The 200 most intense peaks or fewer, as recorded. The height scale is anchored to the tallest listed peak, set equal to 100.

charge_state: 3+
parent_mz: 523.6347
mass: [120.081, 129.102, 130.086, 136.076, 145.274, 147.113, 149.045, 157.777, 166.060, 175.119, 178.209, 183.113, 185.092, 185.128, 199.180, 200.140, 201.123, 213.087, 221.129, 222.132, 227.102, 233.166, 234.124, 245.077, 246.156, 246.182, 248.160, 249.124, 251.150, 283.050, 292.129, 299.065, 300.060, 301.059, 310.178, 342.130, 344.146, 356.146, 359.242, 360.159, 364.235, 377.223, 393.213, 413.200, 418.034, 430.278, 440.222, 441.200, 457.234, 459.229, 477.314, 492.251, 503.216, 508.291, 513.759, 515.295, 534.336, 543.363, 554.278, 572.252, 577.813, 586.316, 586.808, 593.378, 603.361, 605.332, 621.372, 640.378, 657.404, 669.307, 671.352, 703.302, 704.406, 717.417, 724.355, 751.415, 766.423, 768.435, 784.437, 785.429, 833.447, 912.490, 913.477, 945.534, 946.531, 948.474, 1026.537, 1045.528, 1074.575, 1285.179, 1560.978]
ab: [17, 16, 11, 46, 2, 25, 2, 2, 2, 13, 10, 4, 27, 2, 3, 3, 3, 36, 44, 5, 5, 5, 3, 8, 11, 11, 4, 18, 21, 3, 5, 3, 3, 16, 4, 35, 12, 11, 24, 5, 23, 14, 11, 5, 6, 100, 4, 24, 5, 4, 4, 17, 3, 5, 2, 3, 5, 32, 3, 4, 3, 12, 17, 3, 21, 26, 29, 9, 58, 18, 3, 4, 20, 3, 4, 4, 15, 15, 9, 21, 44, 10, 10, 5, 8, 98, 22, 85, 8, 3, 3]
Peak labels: 136.08 (Imm-Y) | 175.12 (y1) | 246.16 (y2) | 251.15 (b2) | 359.24 (y3) | 364.24 (b3) | 430.28 (y4) | 477.31 (b4) | 534.34 (b5) | 543.36 (y5) | 593.38 (a6) | 603.36 (b6-H2O) | 621.37 (b6) | 640.38 (y6-NH3) | 657.40 (y6) | 766.42 (b7-H2O) | 768.44 (y7-NH3) | 784.44 (b7) | 912.49 (b8) | 1026.54 (b9) | 1074.58 (y10-H2O)
Assignment: IHILGSYQNIALAR 99%
Molecular formula: C71H117N21O19
Monoisotopic mass: 1567.8835 Da
Matched intensity: 36%
Cleavages seen: 12 of 13
Residues whose order the peaks leave open: I1-H2

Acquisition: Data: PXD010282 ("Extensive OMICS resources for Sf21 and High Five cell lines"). The study covers Spodoptera frugiperda and Trichoplusia ni. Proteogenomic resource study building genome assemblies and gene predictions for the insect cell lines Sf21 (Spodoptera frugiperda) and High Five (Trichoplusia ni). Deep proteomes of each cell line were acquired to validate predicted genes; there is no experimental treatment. Conditions of this sample: strain: High Five; material: cells; extract: tryptic peptides, high pH reversed-phase prefractionated; method: MaxQuant Andromeda peak list, HCD FTMS. Digestion protease: trypsin. Where isotope peaks gave a fragment's charge, it was converted to its singly charged m/z.